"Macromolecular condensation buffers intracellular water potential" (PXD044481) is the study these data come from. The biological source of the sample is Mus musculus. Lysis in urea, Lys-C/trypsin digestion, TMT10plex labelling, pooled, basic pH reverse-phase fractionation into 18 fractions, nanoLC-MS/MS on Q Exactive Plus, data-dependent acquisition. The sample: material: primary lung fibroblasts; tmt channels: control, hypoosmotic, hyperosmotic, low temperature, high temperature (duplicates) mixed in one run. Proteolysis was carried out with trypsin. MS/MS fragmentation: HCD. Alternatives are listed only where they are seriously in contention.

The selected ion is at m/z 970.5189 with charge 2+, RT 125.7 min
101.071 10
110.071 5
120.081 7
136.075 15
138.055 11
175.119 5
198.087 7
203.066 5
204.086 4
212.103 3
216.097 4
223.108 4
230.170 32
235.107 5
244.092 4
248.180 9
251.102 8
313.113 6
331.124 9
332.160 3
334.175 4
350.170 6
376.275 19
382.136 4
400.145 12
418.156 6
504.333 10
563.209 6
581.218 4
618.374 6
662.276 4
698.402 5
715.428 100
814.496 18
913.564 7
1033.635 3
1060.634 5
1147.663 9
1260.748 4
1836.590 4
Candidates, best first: {"SDQSYVISFVVPNQK[TMT6plex]": "99%"}
Mods: a TMT 6/10/11-plex tag on K15 | Elemental formula: C85[13C]4H139N20[15N]O27 | Precursor mass error: -1.1 ppm | Share of listed intensity explained: 89% | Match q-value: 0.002 | Species: Mus musculus | Residues the ladder does not order: S1-D2
Peak assignments: y1 = 376.275 | y2 = 504.333 | y3 = 618.374 | y4 = 715.428 | y5 = 814.496 | y6 = 913.564 | y7 = 1060.634 | y8 = 1147.663 | y9 = 1260.748 | b2 = 203.066 | b3 = 331.124 | b4 = 418.156 | b5 = 581.218 | y4-NH3 = 698.402 | b3-H2O = 313.113 | b4-H2O = 400.145 | b5-H2O = 563.209 | b6-H2O = 662.276 | int QS-H2O = 198.087 | int PN = 212.103 | int QS = 216.097 | int SY-CO = 223.108 | int SF = 235.107 | int DQ = 244.092 | int SY = 251.102 | int SYV-H2O = 332.160 | int SFV = 334.175 | int SYV = 350.170 | Imm-Q = 101.071 | Imm-F = 120.081 | Imm-Y = 136.075 | intact tag = 230.170